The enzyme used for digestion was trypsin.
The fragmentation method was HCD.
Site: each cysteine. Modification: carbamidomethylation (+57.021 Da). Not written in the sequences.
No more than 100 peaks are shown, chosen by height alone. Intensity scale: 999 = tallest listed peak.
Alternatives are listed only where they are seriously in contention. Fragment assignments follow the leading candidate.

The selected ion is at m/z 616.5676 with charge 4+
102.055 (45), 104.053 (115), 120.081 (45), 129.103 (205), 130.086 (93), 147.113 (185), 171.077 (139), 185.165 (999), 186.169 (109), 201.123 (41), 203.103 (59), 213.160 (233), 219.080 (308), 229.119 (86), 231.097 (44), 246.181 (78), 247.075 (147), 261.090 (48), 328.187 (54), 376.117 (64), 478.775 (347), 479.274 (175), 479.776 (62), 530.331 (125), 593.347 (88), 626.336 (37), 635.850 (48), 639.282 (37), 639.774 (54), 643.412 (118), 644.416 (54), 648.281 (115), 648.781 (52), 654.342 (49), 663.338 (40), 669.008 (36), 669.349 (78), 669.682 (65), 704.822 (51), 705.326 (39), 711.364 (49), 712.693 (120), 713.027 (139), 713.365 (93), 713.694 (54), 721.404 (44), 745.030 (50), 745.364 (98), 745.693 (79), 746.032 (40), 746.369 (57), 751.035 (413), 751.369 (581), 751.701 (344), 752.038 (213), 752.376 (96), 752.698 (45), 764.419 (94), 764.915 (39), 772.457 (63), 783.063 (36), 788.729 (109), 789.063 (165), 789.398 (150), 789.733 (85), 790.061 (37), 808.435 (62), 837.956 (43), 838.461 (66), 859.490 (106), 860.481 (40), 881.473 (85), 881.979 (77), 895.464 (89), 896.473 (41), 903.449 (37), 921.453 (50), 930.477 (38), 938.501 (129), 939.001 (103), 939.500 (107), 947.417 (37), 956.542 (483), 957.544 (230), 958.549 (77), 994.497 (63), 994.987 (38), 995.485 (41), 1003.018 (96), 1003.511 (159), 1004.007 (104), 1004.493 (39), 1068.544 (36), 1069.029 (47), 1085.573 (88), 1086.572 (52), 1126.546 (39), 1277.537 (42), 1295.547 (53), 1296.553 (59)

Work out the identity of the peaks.
147.113: y1+
246.181: y2+
530.331: y5+
643.412: y6+
772.457: y7+
859.490: y8+
956.542: y9+
478.775: y9++
1085.573: y10+
635.850: y12++
764.419: y14++
837.956: y15++
881.473: y16++
938.501: y17++
1003.018: y18++
669.008: y18+++
1068.544: y19++
712.693: y19+++
751.035: y20+++
788.729: y21+++
213.160: b2+
328.187: b3+
129.103: y1-H2O+
130.086: y1-NH3+
994.497: y18-NH3++
185.165: a2+
201.123: internal LD-CO
219.080: internal DM-CO
229.119: internal LD
247.075: internal DM
261.090: internal ME
376.117: internal DME
102.055: Imm-E
104.053: Imm-M
120.081: Imm-F
186.169: a2+ 13C
479.274: y9++ 13C
479.776: y9++ 13C2
644.416: y6+ 13C
713.027: y19+++ 13C
713.365: y19+++ 13C2
713.694: y19+++ 13C3
751.369: y20+++ 13C
751.701: y20+++ 13C2
752.038: y20+++ 13C3
764.915: y14++ 13C
789.063: y21+++ 13C
789.398: y21+++ 13C2
789.733: y21+++ 13C3
838.461: y15++ 13C
881.979: y16++ 13C
939.001: y17++ 13C
939.500: y17++ 13C2
957.544: y9+ 13C
958.549: y9+ 13C2
1086.572: y10+ 13C

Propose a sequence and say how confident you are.
VLDMENSFKEGKEPSEIGNLVK
Probability correct: 99%

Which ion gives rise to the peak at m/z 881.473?
The signal at m/z 881.473 corresponds to y16++, namely the last 16 residues (SFKEGKEPSEIGNLVK), charge 2+.